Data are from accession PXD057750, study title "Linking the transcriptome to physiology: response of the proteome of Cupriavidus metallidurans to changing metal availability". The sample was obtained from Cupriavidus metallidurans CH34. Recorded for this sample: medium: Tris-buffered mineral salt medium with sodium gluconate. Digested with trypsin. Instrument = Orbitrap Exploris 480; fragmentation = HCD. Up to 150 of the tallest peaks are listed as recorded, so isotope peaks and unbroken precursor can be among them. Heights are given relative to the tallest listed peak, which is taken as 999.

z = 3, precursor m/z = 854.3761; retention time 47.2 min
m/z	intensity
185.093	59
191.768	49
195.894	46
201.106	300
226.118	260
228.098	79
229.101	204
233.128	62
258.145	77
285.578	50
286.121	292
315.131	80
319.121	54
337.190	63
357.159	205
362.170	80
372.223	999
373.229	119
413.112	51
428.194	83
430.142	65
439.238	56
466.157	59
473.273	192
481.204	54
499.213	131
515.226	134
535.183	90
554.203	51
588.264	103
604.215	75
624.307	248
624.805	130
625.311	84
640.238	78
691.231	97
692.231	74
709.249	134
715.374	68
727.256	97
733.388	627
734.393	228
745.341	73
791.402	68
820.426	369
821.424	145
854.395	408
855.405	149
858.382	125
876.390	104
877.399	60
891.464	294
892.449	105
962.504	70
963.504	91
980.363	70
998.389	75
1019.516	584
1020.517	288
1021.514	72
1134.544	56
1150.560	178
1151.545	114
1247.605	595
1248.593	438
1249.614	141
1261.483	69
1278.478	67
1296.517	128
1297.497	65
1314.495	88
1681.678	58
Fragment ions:
y3 372.223
y4 473.273
y6 733.388
y7 820.426
y8 891.464
y9 962.504
y10 1019.516
y11 1150.560
y12 1247.605
y12++ 624.307
b4 319.121
b5 466.157
b8 727.256
b11 998.389
b15 1314.495
y2-NH3 258.145
y6-H2O 715.374
b6-H2O 535.183
b8-H2O 709.249
b11-H2O 980.363
b15-H2O 1296.517
int. SP 185.093
int. PM-CO 201.106
int. PQ 226.118
int. PM 229.101
int. PMG 286.121
int. APMG 357.159
int. PYT 362.170
int. PMGAA 428.194
int. PMGAAS 515.226
y3 iso1 373.229
y12++ iso1 624.805
y12++ iso2 625.311
y6 iso1 734.393
y7 iso1 821.424
y10 iso1 1020.517
y10 iso2 1021.514
Proposed sequence: SSGSM(+15.99)SSSPSSSGTAPMGAASPYTPQK
Match confidence: 99%
PTMs: oxidation on M5
Chemical formula: C103H165N29O43S2
Matched intensity: 69%
Backbone bonds with an ion: 13 of 26
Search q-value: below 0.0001
Protein match: Regulator RcnB of Ni and Co efflux (Rmet_1418, Q1LNH5)
Protein's organism: Cupriavidus metallidurans
Order not shown by the fragments: S1-S4, P9-S11, S12-A15, P22-Y23, P25-K27